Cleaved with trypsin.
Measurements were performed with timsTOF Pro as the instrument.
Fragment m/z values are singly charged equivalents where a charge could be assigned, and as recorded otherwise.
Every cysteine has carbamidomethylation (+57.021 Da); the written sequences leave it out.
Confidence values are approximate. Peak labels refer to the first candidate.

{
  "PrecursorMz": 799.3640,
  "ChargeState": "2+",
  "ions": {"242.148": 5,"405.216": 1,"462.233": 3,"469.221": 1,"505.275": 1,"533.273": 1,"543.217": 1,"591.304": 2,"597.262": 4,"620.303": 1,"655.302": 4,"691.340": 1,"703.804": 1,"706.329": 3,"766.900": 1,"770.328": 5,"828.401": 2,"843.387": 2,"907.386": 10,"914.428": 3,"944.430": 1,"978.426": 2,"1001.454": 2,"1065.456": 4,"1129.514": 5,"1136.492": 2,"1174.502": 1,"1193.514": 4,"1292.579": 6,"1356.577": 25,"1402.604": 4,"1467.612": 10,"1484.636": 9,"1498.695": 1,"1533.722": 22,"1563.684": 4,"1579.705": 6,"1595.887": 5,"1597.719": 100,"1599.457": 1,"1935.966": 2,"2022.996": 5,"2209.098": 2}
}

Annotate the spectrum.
[(242.148, "b2"), (405.216, "b3"), (462.233, "b4"), (469.221, "y3"), (505.275, "a5"), (533.273, "b5"), (591.304, "y4-CH4SO"), (597.262, "y10^2"), (620.303, "b6"), (655.302, "y4"), (691.340, "b7"), (706.329, "y5-CH4SO"), (770.328, "y5"), (828.401, "b8"), (843.387, "y6-CH4SO"), (907.386, "y6"), (914.428, "y7-CH4SO"), (978.426, "y7"), (1001.454, "y8-CH4SO"), (1065.456, "y8"), (1129.514, "b10"), (1136.492, "y9"), (1193.514, "y10"), (1292.579, "y11-CH4SO"), (1356.577, "y11"), (1467.612, "y12-NH3"), (1484.636, "y12"), (1597.719, "precursor")]

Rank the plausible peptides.
  IQYGASAHDWM[+15.9949]FR (high)

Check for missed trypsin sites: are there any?
No.

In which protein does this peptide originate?
Branched-chain-amino-acid aminotransferase, mitochondrial (Bcat2, O35855), residues 380 to 392.

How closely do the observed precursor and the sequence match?
The calculated m/z is 799.3645, so the error is -0.6 ppm.

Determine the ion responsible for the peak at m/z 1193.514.
m/z 1193.514, ion y10, the last 10 residues (GASAHDWMFR), charge 1+.